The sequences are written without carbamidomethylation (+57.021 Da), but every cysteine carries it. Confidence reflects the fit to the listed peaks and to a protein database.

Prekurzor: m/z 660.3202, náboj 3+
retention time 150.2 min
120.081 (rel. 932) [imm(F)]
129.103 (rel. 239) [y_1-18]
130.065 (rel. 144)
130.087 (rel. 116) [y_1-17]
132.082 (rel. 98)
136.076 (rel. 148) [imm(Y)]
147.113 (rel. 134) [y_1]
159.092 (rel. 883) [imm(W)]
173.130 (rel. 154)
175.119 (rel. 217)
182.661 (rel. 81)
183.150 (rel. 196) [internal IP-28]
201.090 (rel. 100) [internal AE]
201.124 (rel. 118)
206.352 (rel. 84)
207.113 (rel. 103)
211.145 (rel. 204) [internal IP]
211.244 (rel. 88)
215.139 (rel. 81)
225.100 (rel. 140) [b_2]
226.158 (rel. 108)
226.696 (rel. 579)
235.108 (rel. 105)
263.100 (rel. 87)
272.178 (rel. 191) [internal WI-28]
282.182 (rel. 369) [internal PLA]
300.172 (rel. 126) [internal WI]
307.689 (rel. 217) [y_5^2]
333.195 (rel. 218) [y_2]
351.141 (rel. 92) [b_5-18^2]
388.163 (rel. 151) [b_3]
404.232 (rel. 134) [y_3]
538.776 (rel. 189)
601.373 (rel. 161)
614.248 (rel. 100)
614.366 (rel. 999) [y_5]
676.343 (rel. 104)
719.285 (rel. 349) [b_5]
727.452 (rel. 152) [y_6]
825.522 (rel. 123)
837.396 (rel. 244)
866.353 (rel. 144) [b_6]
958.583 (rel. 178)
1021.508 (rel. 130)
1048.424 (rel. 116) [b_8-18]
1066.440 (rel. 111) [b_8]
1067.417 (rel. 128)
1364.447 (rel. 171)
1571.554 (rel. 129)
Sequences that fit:
1) HSYW[+15.9949]EFAEWIPLAWK 0.75
Measured neutral mass: 1977.939 Da

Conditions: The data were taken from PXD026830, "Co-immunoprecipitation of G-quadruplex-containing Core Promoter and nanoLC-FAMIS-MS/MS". The sample analysed here came from Homo sapiens. Conditions of this sample: strain: HEK293T; material: nuclear extract; extract: pull-down with biotinylated G4-containing core promoter DNA; treatment: TMPyP4; dose: 20 µM. The protein sample was treated with trypsin for digestion. Recorded with HCD fragmentation (instrument: Orbitrap Exploris 480).